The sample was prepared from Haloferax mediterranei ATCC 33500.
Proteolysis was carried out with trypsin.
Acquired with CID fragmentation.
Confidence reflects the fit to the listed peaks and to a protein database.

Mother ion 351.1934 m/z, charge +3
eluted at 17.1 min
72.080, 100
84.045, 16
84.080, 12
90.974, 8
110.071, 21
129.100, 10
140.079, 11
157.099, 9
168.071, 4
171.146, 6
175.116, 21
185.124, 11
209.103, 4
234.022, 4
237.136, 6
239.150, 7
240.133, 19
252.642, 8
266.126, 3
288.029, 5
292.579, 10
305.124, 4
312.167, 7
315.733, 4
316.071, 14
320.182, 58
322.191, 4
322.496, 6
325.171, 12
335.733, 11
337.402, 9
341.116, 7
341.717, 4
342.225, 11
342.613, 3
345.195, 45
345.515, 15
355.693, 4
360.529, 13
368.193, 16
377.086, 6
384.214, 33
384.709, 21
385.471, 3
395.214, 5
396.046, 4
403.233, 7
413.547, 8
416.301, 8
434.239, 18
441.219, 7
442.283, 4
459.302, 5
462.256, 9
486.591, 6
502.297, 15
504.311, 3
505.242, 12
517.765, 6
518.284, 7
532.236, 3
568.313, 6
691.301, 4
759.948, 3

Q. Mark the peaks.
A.
- y1, 175.116
- y3, 403.233
- y4, 502.297
- y5(2+), 320.182
- y7(2+), 384.214
- y9(2+), 462.256
- b7(2+), 325.171
- parent-H2O(3+), 345.195
- parent-NH3(3+), 345.515
- internal AH, 209.103
- internal HV, 237.136
- internal GAH, 266.126
- immonium V, 72.080
- immonium E-H2O, 84.045
- immonium H, 110.071

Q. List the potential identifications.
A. QGVGAHVVER
Certainty: 0.99

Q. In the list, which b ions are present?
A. b7.

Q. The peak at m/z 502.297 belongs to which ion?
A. The m/z 502.297 peak is y4, meaning the last 4 residues (VVER), charge 1+.

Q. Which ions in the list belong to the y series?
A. y1, y3, y4, y5, y7 and y9.